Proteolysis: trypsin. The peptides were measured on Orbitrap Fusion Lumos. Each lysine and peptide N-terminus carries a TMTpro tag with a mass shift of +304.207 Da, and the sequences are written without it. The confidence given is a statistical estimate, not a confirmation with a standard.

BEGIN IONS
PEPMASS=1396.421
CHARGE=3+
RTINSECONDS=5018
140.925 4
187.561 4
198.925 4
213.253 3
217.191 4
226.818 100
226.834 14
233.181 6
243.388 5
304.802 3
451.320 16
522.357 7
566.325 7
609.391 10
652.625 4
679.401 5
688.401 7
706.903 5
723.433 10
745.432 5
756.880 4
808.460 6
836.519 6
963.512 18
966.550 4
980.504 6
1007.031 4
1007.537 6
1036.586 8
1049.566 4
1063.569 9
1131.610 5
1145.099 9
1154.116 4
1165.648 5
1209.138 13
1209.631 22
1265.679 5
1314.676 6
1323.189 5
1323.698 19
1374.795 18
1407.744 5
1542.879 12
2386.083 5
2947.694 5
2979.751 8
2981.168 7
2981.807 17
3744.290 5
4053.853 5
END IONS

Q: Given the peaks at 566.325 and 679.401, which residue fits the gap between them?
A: The gap comes to 113.076. The residue that fits is leucine or isoleucine (L/I), residue mass 113.084.

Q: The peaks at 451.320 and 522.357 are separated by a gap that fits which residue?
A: Gap: 71.037 | Match: alanine (A) | Residue mass: 71.037

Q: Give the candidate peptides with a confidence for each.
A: NFIEGDKVNQGDSLYQIDPAPLQAELNSAK - 99%

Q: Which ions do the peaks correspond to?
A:
ion	m/z
b16 2+ isotope	1209.63
b12 2+	963.51
y10	1374.80
y1	451.32
b16 2+	1209.14
y12	1542.88
y3	609.39
y4	723.43
b15 2+	1145.10
b14 2+	1063.57
y7	1036.59
b2	566.33
y2	522.36
b13 2+ isotope	1007.54
b4	808.46
b6	980.50
y5	836.52
b18-NH3 2+	1314.68
y18 2+	1131.61
b18 2+	1323.19
b3	679.40
b7 2+	706.90
b17 2+	1265.68
b13 2+	1007.03

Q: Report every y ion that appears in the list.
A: y1, y2, y3, y4, y5, y7, y10, y12 and y18.

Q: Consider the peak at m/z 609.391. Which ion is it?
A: m/z 609.391 is due to y3, that is, the last 3 residues (SAK), charge 1+.

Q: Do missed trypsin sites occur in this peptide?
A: 1; cleavage was missed after K7.

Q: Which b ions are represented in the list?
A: b2, b3, b4, b6, b7, b12, b13, b14, b15, b16, b17 and b18.